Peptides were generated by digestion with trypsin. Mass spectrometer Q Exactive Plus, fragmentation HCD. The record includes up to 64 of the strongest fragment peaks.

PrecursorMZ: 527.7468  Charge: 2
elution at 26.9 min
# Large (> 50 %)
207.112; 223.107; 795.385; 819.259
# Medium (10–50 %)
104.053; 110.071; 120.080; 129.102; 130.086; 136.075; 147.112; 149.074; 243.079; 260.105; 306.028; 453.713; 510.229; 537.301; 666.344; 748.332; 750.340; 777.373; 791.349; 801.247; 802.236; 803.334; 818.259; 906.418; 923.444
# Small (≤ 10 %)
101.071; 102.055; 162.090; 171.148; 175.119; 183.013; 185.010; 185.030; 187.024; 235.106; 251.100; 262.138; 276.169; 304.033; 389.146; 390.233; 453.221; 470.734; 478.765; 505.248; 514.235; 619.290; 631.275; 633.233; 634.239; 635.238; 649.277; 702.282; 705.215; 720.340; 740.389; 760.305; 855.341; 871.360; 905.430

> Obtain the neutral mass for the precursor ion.
A neutral mass of 1053.479 Da follows from (m/z − 1.00728) × 2.

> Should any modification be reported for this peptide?
Modifications to report: none.

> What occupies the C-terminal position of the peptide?
Lysine (K)

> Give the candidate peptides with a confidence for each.
1. MQEEFKDK: 99%

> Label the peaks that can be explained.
{"imm. Q": 101.07, "imm. E": 102.06, "imm. M": 104.05, "imm. F": 120.08, "y1-H2O": 129.10, "y1-NH3": 130.09, "y1": 147.11, "b2-NH3": 243.08, "b2": 260.11, "y2": 262.14, "b3": 389.15, "y3": 390.23, "y7-H2O(2+)": 453.22, "y7-NH3(2+)": 453.71, "y4": 537.30, "y5": 666.34, "y6-H2O": 777.37, "y6": 795.39, "y7-H2O": 905.43, "y7-NH3": 906.42, "y7": 923.44}

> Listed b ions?
b2 and b3.

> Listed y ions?
y1, y2, y3, y4, y5, y6 and y7.

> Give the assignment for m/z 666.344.
m/z 666.344 is assigned as y5, that is, the last 5 residues (EFKDK), charge 1+.